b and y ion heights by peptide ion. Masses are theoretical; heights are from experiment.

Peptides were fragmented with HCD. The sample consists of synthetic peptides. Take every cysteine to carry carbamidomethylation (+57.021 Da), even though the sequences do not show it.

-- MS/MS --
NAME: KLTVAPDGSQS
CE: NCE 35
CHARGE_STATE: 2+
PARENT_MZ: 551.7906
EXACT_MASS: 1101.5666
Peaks
106.050 = 381 (y1) / 234.108 = 158 (y2) / 242.186 = 178 (b2) / 305.700 = 12 (b6^2) / 343.234 = 124 (b3) / 378.162 = 10 (y4) / 391.724 = 22 (b8^2) / 435.240 = 47 (b9^2) /
442.302 = 336 (b4) / 493.189 = 45 (y5) / 513.340 = 883 (b5) / 590.242 = 1000 (y6) / 610.392 = 69 (b6) / 661.279 = 222 (y7) / 725.419 = 81 (b7) / 782.441 = 255 (b8) /
869.473 = 190 (b9) / 997.531 = 27 (b10)

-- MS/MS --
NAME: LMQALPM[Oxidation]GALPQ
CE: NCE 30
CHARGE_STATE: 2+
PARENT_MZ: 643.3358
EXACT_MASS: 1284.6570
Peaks
147.076 = 290 (y1) / 244.129 = 1000 (y2) / 245.132 = 69 (b2) / 357.213 = 64 (y3) / 373.190 = 37 (b3) / 444.228 = 112 (b4) / 557.312 = 97 (b5) / 729.360 = 142 (y7) /
858.421 = 27 (b8) / 929.458 = 69 (b9) / 1042.542 = 61 (b10)

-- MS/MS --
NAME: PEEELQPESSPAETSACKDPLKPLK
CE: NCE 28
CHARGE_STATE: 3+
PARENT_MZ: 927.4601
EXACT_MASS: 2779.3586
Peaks
147.113 = 17 (y1) / 227.103 = 136 (b2) / 356.145 = 151 (b3) / 357.250 = 226 (y3) / 485.188 = 221 (b4) / 485.345 = 26 (y4) / 598.272 = 189 (b5) / 679.379 = 19 (y12^2) /
695.481 = 197 (y6) / 726.330 = 314 (b6) / 810.508 = 24 (y7) / 827.945 = 77 (y15^2) / 871.461 = 26 (y16^2) / 914.977 = 50 (y17^2) / 952.426 = 12 (b8) / 979.499 = 19 (y18^2) /
1028.025 = 1000 (y19^2) / 1043.449 = 43 (b19^2) / 1092.054 = 137 (y20^2) / 1098.634 = 15 (y9) / 1126.490 = 16 (b10) / 1148.596 = 50 (y21^2) / 1212.565 = 26 (b22^2) / 1256.703 = 15 (y11) /
1277.639 = 59 (y23^2) / 1357.751 = 34 (y12) / 1654.883 = 23 (y15)

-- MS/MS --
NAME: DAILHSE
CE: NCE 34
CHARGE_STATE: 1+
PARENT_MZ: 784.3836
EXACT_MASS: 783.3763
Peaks
148.060 = 125 (y1) / 187.071 = 139 (b2) / 235.092 = 58 (y2) / 300.155 = 635 (b3) / 372.151 = 1000 (y3) / 413.239 = 130 (b4) / 485.235 = 200 (y4) / 550.298 = 311 (b5) /
598.320 = 45 (y5) / 637.330 = 147 (b6)

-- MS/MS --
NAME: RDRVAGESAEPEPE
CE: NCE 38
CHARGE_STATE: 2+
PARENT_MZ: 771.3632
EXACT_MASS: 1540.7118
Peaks
148.060 = 37 (y1) / 245.113 = 1000 (y2) / 272.135 = 115 (b2) / 374.156 = 10 (y3) / 392.707 = 71 (b7^2) / 428.236 = 20 (b3) / 436.223 = 47 (b8^2) / 471.209 = 59 (y4) /
471.741 = 64 (b9^2) / 536.263 = 461 (b10^2) / 584.789 = 143 (b11^2) / 598.342 = 5 (b5) / 600.251 = 3 (y5) / 649.310 = 429 (b12^2) / 655.363 = 10 (b6) / 697.837 = 42 (b13^2) /
784.406 = 19 (b7) / 871.438 = 6 (b8) / 942.475 = 29 (b9) / 1071.518 = 66 (b10) / 1168.571 = 5 (b11) / 1270.591 = 37 (y12) / 1297.613 = 29 (b12) / 1385.618 = 6 (y13)